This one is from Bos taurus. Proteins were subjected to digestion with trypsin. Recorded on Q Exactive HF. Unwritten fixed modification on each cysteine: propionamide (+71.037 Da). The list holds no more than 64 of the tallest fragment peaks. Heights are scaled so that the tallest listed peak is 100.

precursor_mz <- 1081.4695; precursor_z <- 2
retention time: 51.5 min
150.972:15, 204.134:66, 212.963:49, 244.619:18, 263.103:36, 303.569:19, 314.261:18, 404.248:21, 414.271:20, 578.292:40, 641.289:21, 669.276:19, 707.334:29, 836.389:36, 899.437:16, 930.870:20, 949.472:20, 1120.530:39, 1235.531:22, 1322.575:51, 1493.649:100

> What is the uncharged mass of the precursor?
Using (m/z − 1.00728) × 2, the mass is 2160.924 Da.

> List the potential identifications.
FDYSGVGNSDGNLEECTVGK [99%]

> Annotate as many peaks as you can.
y2 = 204.134, y4 = 404.248, y5 = 578.292, y6 = 707.334, y7 = 836.389, y8 = 949.472, y10 = 1120.530, y12 = 1322.575, y14 = 1493.649, b2 = 263.103, b6 = 669.276, a6 = 641.289

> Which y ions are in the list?
y2, y4, y5, y6, y7, y8, y10, y12 and y14.

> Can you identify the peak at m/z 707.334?
m/z 707.334 corresponds to y6, i.e. the last 6 residues (ECTVGK), charge 1+.

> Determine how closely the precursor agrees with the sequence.
The error is -1.2 ppm, given a calculated m/z of 1081.4708.